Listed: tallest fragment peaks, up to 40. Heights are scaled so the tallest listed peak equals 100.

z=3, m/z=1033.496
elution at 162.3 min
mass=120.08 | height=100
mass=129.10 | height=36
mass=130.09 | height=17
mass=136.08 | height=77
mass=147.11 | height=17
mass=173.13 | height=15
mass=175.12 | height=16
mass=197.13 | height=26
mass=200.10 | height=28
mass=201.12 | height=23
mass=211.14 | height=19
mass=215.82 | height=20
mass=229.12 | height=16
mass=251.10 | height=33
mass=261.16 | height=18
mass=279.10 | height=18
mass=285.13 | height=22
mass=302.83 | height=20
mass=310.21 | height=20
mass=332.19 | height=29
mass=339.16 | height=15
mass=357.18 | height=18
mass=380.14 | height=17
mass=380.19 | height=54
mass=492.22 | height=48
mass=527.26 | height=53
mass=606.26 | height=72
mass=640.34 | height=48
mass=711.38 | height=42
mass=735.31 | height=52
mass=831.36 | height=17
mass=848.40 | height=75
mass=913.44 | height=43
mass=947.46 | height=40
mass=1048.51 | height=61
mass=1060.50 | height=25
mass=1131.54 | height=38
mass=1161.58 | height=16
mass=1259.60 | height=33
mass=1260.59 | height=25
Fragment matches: 147.11 is y1; 332.19 is y3; 492.22 is y4; 606.26 is y5; 735.31 is y6; 848.40 is y7; 947.46 is y8; 1048.51 is y9; 1161.58 is y10; 380.19 is b3; 527.26 is b4; 640.34 is b5; 711.38 is b6; 913.44 is b8; 1060.50 is b9; 1131.54 is b10; 1259.60 is b11; 129.10 is y1-H2O; 130.09 is y1-NH3; 831.36 is y7-NH3; 173.13 is int TV-CO; 200.10 is int AQ; 201.12 is int TV; 229.12 is int ID; 251.10 is int DY-CO; 261.16 is int FI; 279.10 is int DY; 285.13 is int HF; 357.18 is int QID; 380.14 is int DYT; 120.08 is imm. F; 136.08 is imm. Y
Peptide matches:
1. LEHFIASDFAQIDYTDAITVLENC[+57.0215]GQK (confident)
Modified residues: carbamidomethylation on C24; Chemical formula: C137H208N34O46S; Theoretical neutral mass: 3097.4703 Da; Matched intensity: 88%; Bonds covered: 17 of 26; From protein: Asparagine--tRNA ligase (asnS, B4EVB9); Species: Proteus mirabilis; Residues whose order the peaks leave open: L1-H3, S7-D8, I12-A17, G25-Q26

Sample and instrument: Species in the dataset: Candida albicans and Proteus mirabilis HI4320. Sample details: strain: HI4320; medium: KBM cell culture medium; treatment: none (unconditioned medium); time: 5 h. Protein cleavage by trypsin. Instrument for these spectra: Q Exactive HF.